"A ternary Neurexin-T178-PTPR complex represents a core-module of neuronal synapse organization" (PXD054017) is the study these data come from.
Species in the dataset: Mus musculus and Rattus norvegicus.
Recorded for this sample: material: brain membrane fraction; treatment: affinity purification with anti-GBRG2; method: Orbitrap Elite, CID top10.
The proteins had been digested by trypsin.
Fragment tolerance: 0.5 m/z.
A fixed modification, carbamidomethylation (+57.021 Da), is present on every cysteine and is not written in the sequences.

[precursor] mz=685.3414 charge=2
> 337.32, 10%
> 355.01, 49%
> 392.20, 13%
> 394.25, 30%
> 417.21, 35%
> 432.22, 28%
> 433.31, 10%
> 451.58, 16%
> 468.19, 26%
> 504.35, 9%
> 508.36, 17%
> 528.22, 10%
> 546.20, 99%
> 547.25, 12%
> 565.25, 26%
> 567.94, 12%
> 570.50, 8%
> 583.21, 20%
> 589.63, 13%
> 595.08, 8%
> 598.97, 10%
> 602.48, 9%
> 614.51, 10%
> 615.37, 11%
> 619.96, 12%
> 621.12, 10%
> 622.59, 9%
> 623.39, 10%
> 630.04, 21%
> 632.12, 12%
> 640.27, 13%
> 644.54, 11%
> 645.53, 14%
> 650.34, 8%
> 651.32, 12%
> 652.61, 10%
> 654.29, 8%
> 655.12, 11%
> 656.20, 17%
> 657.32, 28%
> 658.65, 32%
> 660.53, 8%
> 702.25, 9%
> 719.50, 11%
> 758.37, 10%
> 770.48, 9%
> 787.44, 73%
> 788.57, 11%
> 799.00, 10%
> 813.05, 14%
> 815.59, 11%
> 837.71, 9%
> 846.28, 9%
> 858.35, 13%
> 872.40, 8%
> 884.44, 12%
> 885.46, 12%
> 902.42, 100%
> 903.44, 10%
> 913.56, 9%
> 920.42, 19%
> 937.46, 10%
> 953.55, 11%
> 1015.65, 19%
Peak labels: 417.21 -> y3+, 546.20 -> y4+, 787.44 -> y6+, 394.25 -> y6++, 902.42 -> y7+, 1015.65 -> y8+, 508.36 -> y8++, 355.01 -> b2+, 468.19 -> b3+, 583.21 -> b4+, 528.22 -> y4-H2O+, 657.32 -> y5-NH3+, 884.44 -> y7-H2O+, 885.46 -> y7-NH3+, 565.25 -> b4-H2O+, 547.25 -> y4+ M+1, 788.57 -> y6+ M+1, 903.44 -> y7+ M+1
Candidate sequences: {"[+27.9949]-YYLDLKENQR": 0.85}
PTMs: formylation on the N-terminus; Chemical formula: C61H92N16O20; Explained intensity: 52%; Cleavages seen: 5 of 9; Neutral mass: 1368.668 Da; Stretches of unproven order: Y1-Y2, L5-K6, N8-R10